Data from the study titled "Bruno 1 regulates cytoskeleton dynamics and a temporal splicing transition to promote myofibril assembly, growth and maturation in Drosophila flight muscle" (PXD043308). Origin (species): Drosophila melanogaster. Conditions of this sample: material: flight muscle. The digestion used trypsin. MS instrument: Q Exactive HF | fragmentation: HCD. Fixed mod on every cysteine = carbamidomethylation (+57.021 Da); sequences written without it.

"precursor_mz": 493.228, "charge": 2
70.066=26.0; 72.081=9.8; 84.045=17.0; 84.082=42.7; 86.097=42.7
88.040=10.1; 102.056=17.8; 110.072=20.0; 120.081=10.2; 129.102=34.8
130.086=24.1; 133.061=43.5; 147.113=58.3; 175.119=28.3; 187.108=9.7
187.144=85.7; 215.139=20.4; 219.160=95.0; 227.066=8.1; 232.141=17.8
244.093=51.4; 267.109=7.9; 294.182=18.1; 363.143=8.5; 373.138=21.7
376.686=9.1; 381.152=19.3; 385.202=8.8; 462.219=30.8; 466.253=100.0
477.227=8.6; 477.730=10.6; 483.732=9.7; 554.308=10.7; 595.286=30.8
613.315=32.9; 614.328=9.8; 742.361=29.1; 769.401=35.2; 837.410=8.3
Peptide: DQEFPHGR, very high, 99%
Modified residues: none | Molecular formula: C42H60N14O14 | Matched intensity: 36% | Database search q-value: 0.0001 | Protein: Ankyrin (Ank, Q24241) | Residues: 1345-1352
Annotated peaks: 70.066 imm. P, 84.045 imm. E-18, 88.040 a1, 102.056 imm. E, 110.072 imm. H, 120.081 imm. F, 175.119 y1, 227.066 b2-17, 232.141 y2, 244.093 b2, 373.138 b3, 466.253 y4, 613.315 y5, 742.361 y6